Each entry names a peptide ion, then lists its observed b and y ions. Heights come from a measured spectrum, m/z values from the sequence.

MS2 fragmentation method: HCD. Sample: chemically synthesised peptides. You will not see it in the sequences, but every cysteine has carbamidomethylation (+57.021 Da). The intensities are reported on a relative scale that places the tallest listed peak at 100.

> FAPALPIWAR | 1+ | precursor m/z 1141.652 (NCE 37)
175.119 : 100 "y1"
219.113 : 28 "b2"
316.166 : 100 "b3"
387.203 : 84 "b4"
432.235 : 40 "y3"
500.287 : 35 "b5"
597.340 : 23 "b6"
642.372 : 72 "y5"
755.456 : 19 "y6"
923.546 : 33 "y8"

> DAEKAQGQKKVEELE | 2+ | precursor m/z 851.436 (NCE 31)
148.060 : 7 "y1"
187.071 : 11 "b2"
261.145 : 11 "y2"
316.114 : 7 "b3"
444.209 : 7 "b4"
515.246 : 19 "b5"
519.230 : 4 "y4"
592.325 : 11 "b11++"
618.298 : 4 "y5"
643.305 : 15 "b6"
656.846 : 26 "b12++"
693.883 : 19 "y12++"
721.368 : 56 "b13++"
746.393 : 11 "y6"
758.404 : 7 "y13++"
777.910 : 100 "b14++"
793.923 : 19 "y14++"
828.385 : 4 "b8"
874.488 : 7 "y7"
956.480 : 7 "b9"
1059.568 : 15 "y9"
1084.575 : 11 "b10"
1183.643 : 11 "b11"
1187.627 : 7 "y10"
1258.664 : 22 "y11"

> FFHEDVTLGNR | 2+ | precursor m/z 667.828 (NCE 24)
175.119 : 2 "y1"
295.144 : 2 "b2"
346.183 : 5 "y3"
432.203 : 16 "b3"
459.267 : 4 "y4"
520.760 : 100 "y9++"
560.315 : 8 "y5"
561.246 : 5 "b4"
594.294 : 16 "y10++"
659.383 : 5 "y6"
676.273 : 5 "b5"
774.410 : 15 "y7"
775.341 : 4 "b6"
876.389 : 1 "b7"
903.453 : 24 "y8"
1040.512 : 10 "y9"

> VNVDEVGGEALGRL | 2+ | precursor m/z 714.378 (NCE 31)
214.119 : 87 "b2"
288.203 : 2 "y2"
313.187 : 14 "b3"
345.224 : 17 "y3"
428.214 : 10 "b4"
458.309 : 7 "y4"
529.346 : 14 "y5"
557.257 : 17 "b5"
656.325 : 5 "b6"
658.388 : 5 "y6"
713.346 : 1 "b7"
715.410 : 18 "y7"
772.431 : 100 "y8"
871.500 : 37 "y9"
1000.542 : 20 "y10"
1115.569 : 40 "y11"
1214.638 : 19 "y12"
1328.680 : 3 "y13"

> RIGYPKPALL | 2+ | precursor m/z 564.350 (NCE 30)
132.102 : 6 "y1"
245.186 : 19 "y2"
270.192 : 4 "b2"
316.223 : 2 "y3"
327.214 : 4 "b3"
358.216 : 2 "b6++"
406.742 : 16 "b7++"
413.276 : 46 "y4"
442.261 : 55 "b8++"
490.277 : 49 "b4"
498.803 : 100 "b9++"
587.330 : 6 "b5"
638.424 : 4 "y6"
715.425 : 97 "b6"
883.515 : 12 "b8"
971.592 : 2 "y9"